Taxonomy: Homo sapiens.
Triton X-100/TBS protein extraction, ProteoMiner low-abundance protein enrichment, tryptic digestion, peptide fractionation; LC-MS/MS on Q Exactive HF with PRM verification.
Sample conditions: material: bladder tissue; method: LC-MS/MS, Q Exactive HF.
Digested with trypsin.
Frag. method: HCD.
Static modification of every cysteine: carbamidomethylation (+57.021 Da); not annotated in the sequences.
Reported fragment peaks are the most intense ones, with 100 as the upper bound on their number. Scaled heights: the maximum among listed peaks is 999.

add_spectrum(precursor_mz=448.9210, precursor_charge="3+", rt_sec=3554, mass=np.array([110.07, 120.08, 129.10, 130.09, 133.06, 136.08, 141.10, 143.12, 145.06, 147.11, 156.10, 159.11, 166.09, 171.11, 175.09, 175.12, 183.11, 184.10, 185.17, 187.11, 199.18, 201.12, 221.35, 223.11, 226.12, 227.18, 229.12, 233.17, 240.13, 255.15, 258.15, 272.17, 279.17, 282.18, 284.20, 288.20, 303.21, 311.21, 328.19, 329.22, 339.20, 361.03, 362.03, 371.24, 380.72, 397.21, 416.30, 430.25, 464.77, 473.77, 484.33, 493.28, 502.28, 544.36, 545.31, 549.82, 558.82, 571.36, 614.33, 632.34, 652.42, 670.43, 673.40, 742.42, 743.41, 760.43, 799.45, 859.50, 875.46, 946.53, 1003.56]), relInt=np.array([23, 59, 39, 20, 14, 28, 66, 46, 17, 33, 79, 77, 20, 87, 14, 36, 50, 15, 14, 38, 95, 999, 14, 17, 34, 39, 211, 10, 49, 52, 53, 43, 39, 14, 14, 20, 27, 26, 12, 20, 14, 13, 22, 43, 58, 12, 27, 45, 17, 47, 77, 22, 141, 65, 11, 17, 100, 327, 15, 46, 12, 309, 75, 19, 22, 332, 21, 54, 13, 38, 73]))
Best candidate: DILGSVSEQIRK
Confidence in the match: high
Elemental formula: C57H101N17O20; Theoretical neutral mass: 1343.7409 Da; Precursor error: +0.2 ppm; Explained intensity: 64%; Protein: Calcium/calmodulin-dependent protein kinase type 1B (PNCK, Q6P2M8); Organism: Homo sapiens; Precursor neutral mass: 1343.741 Da; Order not shown by the fragments: D1-I2
Assigned peaks:
y1-H2O 129.10
y1-NH3 130.09
int LG-CO 143.12
int GS 145.06
y1 147.11
int SV-CO 159.11
int LG 171.11
int SV 187.11
int IL-CO 199.18
a2 201.12
int IL 227.18
b2 229.12
int LGS-H2O 240.13
int LGS 258.15
int ILG 284.20
y2 303.21
y6 2+ 380.72
y3 416.30
y7 2+ 430.25
y8-H2O 2+ 464.77
y8 2+ 473.77
y9-H2O 2+ 493.28
y9 2+ 502.28
y4 544.36
y10-H2O 2+ 549.82
y10 2+ 558.82
y5 673.40
y6-H2O 742.42
y6-NH3 743.41
y6 760.43
y7 859.50
y8 946.53
y9 1003.56